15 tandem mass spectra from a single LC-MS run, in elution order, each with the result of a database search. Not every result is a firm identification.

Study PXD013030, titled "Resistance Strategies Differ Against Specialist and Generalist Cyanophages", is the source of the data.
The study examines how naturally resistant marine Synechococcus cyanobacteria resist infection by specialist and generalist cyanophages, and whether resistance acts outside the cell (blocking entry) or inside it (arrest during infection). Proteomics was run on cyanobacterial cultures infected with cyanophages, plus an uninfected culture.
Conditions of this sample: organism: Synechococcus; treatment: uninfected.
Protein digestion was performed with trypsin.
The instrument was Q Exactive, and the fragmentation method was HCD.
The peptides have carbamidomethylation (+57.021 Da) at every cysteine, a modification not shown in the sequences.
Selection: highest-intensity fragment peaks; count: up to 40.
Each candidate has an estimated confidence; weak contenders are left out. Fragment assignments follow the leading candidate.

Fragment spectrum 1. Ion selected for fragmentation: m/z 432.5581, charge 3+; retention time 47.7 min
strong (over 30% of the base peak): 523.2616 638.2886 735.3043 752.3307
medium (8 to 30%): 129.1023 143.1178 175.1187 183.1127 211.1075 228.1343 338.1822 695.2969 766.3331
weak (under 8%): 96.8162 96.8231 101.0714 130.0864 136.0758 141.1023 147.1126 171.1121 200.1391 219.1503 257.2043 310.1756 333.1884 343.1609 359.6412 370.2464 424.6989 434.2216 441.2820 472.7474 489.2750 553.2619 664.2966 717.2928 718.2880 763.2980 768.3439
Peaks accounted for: 101.0714 imm Q, 129.1023 y1-H2O+, 130.0864 y1-NH3+, 136.0758 imm Y, 141.1023 b3-H2O++, 147.1126 y1+, 211.1075 y3-H2O++, 310.1756 y2+, 370.2464 b4+, 441.2820 b5+, 553.2619 y4+, 664.2966 y5-NH3+
ID: KGLAASSQNEYK [fairly confident, 90%]
Formula: C55H90N16O20; Share of listed intensity explained: 16%; Bond coverage: 5 of 11
Probably mixed in: INDGQYR, 2+, precursor 433.21. Ions: 175.1187 y1+, 228.1343 b2+, 338.1822 y2+, 343.1609 b3+, 523.2616 y4+, 638.2886 y5+, 752.3307 y6+

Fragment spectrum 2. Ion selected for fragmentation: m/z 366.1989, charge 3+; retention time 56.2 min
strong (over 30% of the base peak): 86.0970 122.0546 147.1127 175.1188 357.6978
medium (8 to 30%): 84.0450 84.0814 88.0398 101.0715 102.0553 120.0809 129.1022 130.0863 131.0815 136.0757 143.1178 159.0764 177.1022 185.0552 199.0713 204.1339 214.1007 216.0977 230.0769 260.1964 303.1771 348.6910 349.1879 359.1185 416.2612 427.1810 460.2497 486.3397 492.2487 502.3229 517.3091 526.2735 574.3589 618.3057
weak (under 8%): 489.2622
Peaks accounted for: 84.0450 imm E-H2O, 86.0970 imm L/I, 102.0553 imm E, 175.1188 y1+, 348.6910 y6++, 492.2487 y9++
ID: ISAEAHELAR [fairly confident, 90%]
Formula: C46H77N15O16; Share of listed intensity explained: 23%; Bond coverage: 3 of 9

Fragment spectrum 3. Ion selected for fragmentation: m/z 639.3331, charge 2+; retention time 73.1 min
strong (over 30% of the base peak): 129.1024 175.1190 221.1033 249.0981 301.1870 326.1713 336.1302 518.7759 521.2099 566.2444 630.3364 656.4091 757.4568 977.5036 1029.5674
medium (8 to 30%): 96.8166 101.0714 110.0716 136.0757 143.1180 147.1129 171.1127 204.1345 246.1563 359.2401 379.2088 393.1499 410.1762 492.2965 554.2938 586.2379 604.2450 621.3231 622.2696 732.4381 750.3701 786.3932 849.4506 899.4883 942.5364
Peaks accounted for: 101.0714 imm Q, 110.0716 imm H, 175.1190 y1+, 221.1033 a2+, 246.1563 y2+, 249.0981 b2+, 336.1302 b3+, 359.2401 y3+, 393.1499 b4+, 410.1762 internal HSGQ, 521.2099 b5+, 604.2450 b6-H2O+, 656.4091 y6+, 757.4568 y7+, 942.5364 y9+, 1029.5674 y10+
ID: (-17.03)-QHSGQTPTVLAR [confident, 99%]
Formula: C54H88N18O18; Share of listed intensity explained: 47%; Bond coverage: 8 of 11

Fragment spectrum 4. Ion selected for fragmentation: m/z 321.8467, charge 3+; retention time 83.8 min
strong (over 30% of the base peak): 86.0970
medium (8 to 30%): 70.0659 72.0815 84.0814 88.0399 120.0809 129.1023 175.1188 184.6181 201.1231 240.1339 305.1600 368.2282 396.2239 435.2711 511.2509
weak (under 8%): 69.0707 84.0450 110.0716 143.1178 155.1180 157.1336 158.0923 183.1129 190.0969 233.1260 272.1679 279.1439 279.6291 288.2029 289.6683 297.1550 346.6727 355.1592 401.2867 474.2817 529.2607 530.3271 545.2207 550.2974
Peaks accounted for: 72.0815 imm V, 84.0450 imm E-H2O, 84.0814 imm K-NH3, 86.0970 imm L/I, 88.0399 imm D, 120.0809 imm F, 158.0923 y1-NH3+, 175.1188 y1+, 240.1339 b2-H2O+, 297.1550 b3-H2O+, 305.1600 y2-NH3+, 396.2239 b4-H2O+, 435.2711 y3+, 511.2509 b5-H2O+, 529.2607 b5+, 550.2974 y4+
ID: EKGVDIFR [fairly confident, 90%]
Formula: C43H70N12O13; Share of listed intensity explained: 64%; Bond coverage: 3 of 7

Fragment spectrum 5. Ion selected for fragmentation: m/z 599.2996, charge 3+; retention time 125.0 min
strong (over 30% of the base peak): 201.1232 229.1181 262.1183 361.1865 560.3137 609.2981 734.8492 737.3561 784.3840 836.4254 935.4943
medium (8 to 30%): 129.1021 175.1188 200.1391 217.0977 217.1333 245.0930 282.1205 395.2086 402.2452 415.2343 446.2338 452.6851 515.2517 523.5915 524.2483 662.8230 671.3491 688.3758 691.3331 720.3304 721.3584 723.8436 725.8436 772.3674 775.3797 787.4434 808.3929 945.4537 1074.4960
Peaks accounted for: 175.1188 y1+, 201.1232 a2+, 229.1181 b2+, 282.1205 internal SGH, 361.1865 y6++, 402.2452 y3+, 609.2981 b6+, 662.8230 y11++, 691.3331 y12++, 721.3584 y6+, 725.8436 y13-H2O++, 734.8492 y13++, 775.3797 y14-H2O++, 784.3840 y14++, 808.3929 y7+, 945.4537 y8+, 1074.4960 y9+
ID: DLVSGHLEHSGFDVQR [fairly confident, 90%]
Formula: C77H118N24O26; Share of listed intensity explained: 52%; Bond coverage: 11 of 15

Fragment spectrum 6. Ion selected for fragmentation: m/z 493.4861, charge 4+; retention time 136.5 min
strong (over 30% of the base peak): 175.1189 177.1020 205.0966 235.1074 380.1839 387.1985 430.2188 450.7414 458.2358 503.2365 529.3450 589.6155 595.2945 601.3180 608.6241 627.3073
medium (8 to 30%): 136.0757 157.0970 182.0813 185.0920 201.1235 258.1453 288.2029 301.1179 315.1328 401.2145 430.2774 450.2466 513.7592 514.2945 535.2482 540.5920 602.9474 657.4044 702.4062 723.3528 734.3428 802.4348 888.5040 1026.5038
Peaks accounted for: 175.1189 y1+, 177.1020 a2+, 205.0966 b2+, 387.1985 y3+, 458.2358 y4+, 513.7592 y9++, 540.5920 y14+++, 589.6155 y15+++, 595.2945 y5+, 608.6241 y16+++, 723.3528 y6+, 1026.5038 y9+
ID: FGFNNDHLGFVQHAPDR [confident, 99%]
Formula: C89H123N27O25; Share of listed intensity explained: 41%; Bond coverage: 9 of 16

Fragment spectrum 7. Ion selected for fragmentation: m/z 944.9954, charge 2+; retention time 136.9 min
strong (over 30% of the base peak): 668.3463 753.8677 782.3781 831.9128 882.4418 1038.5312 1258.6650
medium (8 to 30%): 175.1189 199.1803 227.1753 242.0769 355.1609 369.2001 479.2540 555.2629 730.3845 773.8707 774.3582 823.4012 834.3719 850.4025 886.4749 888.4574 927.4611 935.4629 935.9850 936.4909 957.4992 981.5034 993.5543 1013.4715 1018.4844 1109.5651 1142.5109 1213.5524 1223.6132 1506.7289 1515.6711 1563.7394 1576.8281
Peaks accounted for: 175.1189 y1+, 199.1803 a2+, 227.1753 b2+, 369.2001 y3+, 555.2629 y5+, 668.3463 y6+, 753.8677 y15++, 773.8707 y16-NH3++, 782.3781 y16++, 823.4012 y17-NH3++, 831.9128 y17++, 882.4418 y8+, 888.4574 y18++, 935.9850 precursor-H2O++, 936.4909 precursor-NH3++, 981.5034 y9+, 1038.5312 y10+, 1109.5651 y11+, 1223.6132 y12+, 1506.7289 y15+, 1563.7394 y16+
ID: ILVGPGENAGVVDLGEGHR [confident, 99%]
Formula: C81H133N25O27; Share of listed intensity explained: 69%; Bond coverage: 13 of 18

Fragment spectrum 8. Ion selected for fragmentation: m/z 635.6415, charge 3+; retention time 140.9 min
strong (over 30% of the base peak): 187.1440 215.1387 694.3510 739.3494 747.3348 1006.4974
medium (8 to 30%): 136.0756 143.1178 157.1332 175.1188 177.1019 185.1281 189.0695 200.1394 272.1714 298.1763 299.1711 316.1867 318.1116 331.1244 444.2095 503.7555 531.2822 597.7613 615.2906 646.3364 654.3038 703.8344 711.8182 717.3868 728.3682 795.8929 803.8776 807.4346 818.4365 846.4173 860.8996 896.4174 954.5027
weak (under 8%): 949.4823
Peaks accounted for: 157.1332 a2+, 175.1188 y1+, 185.1281 b2+, 299.1711 b3+, 597.7613 y10++, 654.3038 y11++, 711.8182 y12++, 747.3348 y13++, 803.8776 y14++, 860.8996 y15++, 896.4174 y16++
ID: LANLADLTCDSDGRLDR [confident, 99%]
Formula: C76H129N25O30S; Share of listed intensity explained: 30%; Bond coverage: 8 of 16

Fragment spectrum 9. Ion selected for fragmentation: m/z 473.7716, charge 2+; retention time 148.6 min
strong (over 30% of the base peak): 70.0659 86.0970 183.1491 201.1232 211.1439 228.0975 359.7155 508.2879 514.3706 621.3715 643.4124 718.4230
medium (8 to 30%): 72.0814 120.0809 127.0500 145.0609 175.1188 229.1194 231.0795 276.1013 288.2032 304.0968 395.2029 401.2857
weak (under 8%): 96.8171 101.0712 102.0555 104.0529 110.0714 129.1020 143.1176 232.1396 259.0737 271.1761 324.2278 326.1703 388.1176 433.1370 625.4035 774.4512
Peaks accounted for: 70.0659 imm P, 86.0970 imm L/I, 175.1188 y1+, 183.1491 internal IP-CO, 201.1232 a2+, 211.1439 internal IP, 229.1194 b2+, 232.1396 y2+, 324.2278 internal IPL, 326.1703 b3+, 359.7155 y6++, 395.2029 y3+, 508.2879 y4+, 621.3715 y5+, 718.4230 y6+
ID: DIPLLYGR [leaning, 75%] / DLPLLYGR [doubtful, 20%]

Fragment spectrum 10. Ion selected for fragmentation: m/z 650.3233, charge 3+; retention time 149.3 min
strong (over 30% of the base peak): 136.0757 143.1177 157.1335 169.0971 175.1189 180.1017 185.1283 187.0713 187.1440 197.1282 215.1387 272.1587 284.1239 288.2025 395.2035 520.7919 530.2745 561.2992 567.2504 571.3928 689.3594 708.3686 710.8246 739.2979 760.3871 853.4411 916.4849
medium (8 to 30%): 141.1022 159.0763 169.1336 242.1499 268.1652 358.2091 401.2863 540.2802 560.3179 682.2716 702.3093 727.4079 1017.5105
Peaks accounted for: 141.1022 a2+, 169.0971 b2+, 268.1652 b3+, 760.3871 b14++
ID: APVLNLQTSGSHWQPADAG [tentative, 60%] / anything else [tentative, 40%]

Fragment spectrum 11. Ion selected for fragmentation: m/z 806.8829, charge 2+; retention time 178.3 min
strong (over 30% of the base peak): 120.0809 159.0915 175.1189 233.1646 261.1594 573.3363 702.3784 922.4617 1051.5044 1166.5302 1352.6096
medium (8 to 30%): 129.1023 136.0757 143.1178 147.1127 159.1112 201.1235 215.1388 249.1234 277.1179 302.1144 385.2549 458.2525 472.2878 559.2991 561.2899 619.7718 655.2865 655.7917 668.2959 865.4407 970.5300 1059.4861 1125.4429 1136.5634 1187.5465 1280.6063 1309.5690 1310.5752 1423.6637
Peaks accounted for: 120.0809 imm F, 136.0757 imm Y, 159.0915 imm W, 175.1189 y1+, 233.1646 a2+, 261.1594 b2+, 302.1144 internal WD, 385.2549 y3+, 472.2878 y4+, 573.3363 y5+, 668.2959 y11-NH3++, 702.3784 y6+, 865.4407 y7+, 922.4617 y8+, 1051.5044 y9+, 1166.5302 y10+, 1352.6096 y11+
ID: LFWDEGYETSPLR [confident, 99%]
Formula: C75H105N17O23; Share of listed intensity explained: 66%; Bond coverage: 10 of 12

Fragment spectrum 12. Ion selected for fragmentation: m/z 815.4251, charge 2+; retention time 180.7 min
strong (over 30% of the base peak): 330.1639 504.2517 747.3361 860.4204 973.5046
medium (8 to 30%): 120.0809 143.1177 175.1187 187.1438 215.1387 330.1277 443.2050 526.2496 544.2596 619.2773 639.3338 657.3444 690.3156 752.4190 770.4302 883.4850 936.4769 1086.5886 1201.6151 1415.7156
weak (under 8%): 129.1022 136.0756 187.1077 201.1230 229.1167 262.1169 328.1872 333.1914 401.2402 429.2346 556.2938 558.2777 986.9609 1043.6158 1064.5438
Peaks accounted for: 175.1187 y1+, 187.1438 a2+, 201.1230 internal LD-CO, 215.1387 b2+, 229.1167 internal LD, 328.1872 internal LDV, 330.1277 internal DVD, 330.1639 b3+, 401.2402 a4+, 429.2346 b4+, 504.2517 y5+, 526.2496 b5-H2O+, 544.2596 b5+, 619.2773 y6+, 639.3338 b6-H2O+, 657.3444 b6+, 690.3156 y7+, 747.3361 y8+, 752.4190 b7-H2O+, 770.4302 b7+, 860.4204 y9+, 973.5046 y10+, 1086.5886 y11+, 1201.6151 y12+, 1415.7156 y14+
ID: TLDVDLIIGADGANSR [confident, 99%]
Formula: C68H116N20O26; Share of listed intensity explained: 83%; Bond coverage: 11 of 15

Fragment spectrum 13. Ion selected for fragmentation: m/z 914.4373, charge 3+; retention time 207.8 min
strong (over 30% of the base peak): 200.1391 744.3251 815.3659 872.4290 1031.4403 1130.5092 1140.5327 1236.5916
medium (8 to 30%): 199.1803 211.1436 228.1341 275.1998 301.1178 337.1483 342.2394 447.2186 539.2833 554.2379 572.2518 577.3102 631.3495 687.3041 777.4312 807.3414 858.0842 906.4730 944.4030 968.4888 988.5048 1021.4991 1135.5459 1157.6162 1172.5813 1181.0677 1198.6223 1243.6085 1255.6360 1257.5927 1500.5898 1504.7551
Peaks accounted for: 200.1391 a2+, 228.1341 b2+, 577.3102 y5+, 777.4312 y7+, 807.3414 b7+, 906.4730 y8+, 1021.4991 y9+, 1135.5459 y10+, 1236.5916 y11+, 1257.5927 y22++
ID: NLDM(+15.99)SMVDKVEQVTNDESIAM(+15.99)ALR [tentative, 45%] / NLDMSM(+15.99)VDKVEQVTNDESIAM(+15.99)ALR [tentative, 45%]

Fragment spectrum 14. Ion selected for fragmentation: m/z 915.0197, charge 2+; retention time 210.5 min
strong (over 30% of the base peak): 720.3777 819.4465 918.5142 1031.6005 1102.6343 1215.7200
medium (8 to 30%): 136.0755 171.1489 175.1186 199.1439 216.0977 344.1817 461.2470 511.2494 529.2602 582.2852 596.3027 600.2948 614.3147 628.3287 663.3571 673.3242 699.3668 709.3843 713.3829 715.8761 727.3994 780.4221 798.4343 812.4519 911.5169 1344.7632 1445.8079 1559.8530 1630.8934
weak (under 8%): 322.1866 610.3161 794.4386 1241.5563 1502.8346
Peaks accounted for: 171.1489 a2+, 175.1186 y1+, 199.1439 b2+, 216.0977 internal GGT, 322.1866 y2+, 344.1817 internal TEL, 596.3027 b7-H2O+, 614.3147 b7+, 663.3571 y6+, 709.3843 b8-H2O+, 720.3777 y7+, 727.3994 b8+, 798.4343 b9+, 819.4465 y8+, 911.5169 b10+, 918.5142 y9+, 1031.6005 y10+, 1102.6343 y11+, 1215.7200 y12+, 1344.7632 y13+, 1445.8079 y14+, 1502.8346 y15+, 1559.8530 y16+, 1630.8934 y17+
ID: VVAGGTELAIVVGGGNIFR [confident, 99%]
Formula: C82H137N23O24; Share of listed intensity explained: 78%; Bond coverage: 14 of 18

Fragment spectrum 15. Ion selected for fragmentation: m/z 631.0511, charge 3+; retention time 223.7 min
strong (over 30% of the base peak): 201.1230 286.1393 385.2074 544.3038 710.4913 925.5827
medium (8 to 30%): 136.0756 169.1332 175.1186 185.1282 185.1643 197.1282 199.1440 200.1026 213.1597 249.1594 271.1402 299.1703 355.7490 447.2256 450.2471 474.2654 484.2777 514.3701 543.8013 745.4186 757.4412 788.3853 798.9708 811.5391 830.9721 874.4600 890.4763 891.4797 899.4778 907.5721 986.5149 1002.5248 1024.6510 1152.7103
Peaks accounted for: 169.1332 internal PV-CO, 175.1186 y1+, 185.1282 internal LA, 185.1643 internal VL-CO, 197.1282 internal PV, 199.1440 internal VV, 200.1026 internal AAG, 213.1597 internal VL, 271.1402 internal AAGA, 286.1393 b3+, 299.1703 internal AGAV, 355.7490 y6++, 385.2074 b4+, 484.2777 b5+, 514.3701 y4+, 710.4913 y6+, 811.5391 y7+, 907.5721 y8-H2O+, 925.5827 y8+, 1024.6510 y9+, 1152.7103 y11+
ID: ADVVVLAAGAVNTPVILLR [confident, 99%]
Formula: C86H151N23O24; Share of listed intensity explained: 57%; Bond coverage: 10 of 18